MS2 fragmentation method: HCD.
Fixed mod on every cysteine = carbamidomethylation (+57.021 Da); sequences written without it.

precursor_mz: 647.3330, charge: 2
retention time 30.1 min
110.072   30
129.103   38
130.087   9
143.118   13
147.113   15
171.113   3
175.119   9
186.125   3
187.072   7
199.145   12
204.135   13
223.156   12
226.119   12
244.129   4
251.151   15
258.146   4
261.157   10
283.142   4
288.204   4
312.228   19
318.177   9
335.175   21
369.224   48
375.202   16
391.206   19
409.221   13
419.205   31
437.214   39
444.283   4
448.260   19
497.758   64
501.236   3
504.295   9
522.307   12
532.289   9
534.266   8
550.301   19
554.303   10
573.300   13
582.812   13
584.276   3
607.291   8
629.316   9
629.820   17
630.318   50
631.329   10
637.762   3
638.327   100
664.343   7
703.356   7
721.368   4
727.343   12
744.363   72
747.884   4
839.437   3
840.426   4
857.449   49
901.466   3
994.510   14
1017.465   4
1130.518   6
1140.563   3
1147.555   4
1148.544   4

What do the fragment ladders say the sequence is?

Given a precursor m/z of 647.3330 and a charge of 2+, the neutral mass equals 1292.651 Da.

y series (read from the C-terminus; start 19.018, water plus a proton):
y1 147.113: +128.095 = K
y2 261.157: +114.044 = N
y3 318.177: +57.020 = G
y4 375.202: +57.025 = G
y6 573.300: +198.098 = perhaps P + T (order unknown)
y7 630.318: +57.018 = G
y8 744.363: +114.045 = N
y9 857.449: +113.086 = L/I
y10 994.510: +137.061 = H
Last y ion to MH+: 299.15 = perhaps L/I + W (order unknown)

b series, N-terminal end first, starting from the mass of a proton (1.007):
b ion 187.072: +186.065 = perhaps W, or A + D, or E + G (order unknown)
b ion 437.214: +250.142 = perhaps H + L/I (order unknown)
b ion 550.301: +113.087 = L/I
b ion 664.343: +114.042 = N
b ion 721.368: +57.025 = G
b ion 1147.555: +426.187 = an open gap
MH+ less water exceeds the last b ion by 128.09, corresponding to K

Joining the ladders at b 187.072 and y 994.510: 113.08 = L/I

So far the sequence reads [gap 186.065]LHLNG[gap 198.098]GGNK, with masses in place of the unread parts. L is written for L/I.

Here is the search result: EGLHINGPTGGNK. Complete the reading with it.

- EG: calculated 186.064, observed 186.065
- PT: calculated 198.100, observed 198.098
The peptide's calculated mass is 1292.647 Da.

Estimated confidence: near certain
Identified fragments: 638.327 = precursor-H2O(2+), 744.363 = y8, 497.758 = y10(2+), 630.318 = y7, 857.449 = y9, 437.214 = b4, 129.103 = y1-H2O, 419.205 = b4-H2O, 110.072 = H immonium, 550.301 = b5, 375.202 = y4, 147.113 = y1, 251.151 = internal LH, 994.510 = y10, 409.221 = a4, 582.812 = y12(2+), 143.118 = internal GL-CO, 573.300 = y6, 727.343 = y8-NH3, 522.307 = a5, 223.156 = internal LH-CO, 261.157 = y2, 554.303 = y11(2+), 318.177 = y3, 532.289 = b5-H2O, 130.087 = y1-NH3, 664.343 = b6, 187.072 = b2, 703.356 = b7-H2O, 1130.518 = b12-NH3, 721.368 = b7, 1147.555 = b12, 840.426 = y9-NH3, 244.129 = y2-NH3, 171.113 = internal GL, 839.437 = y9-H2O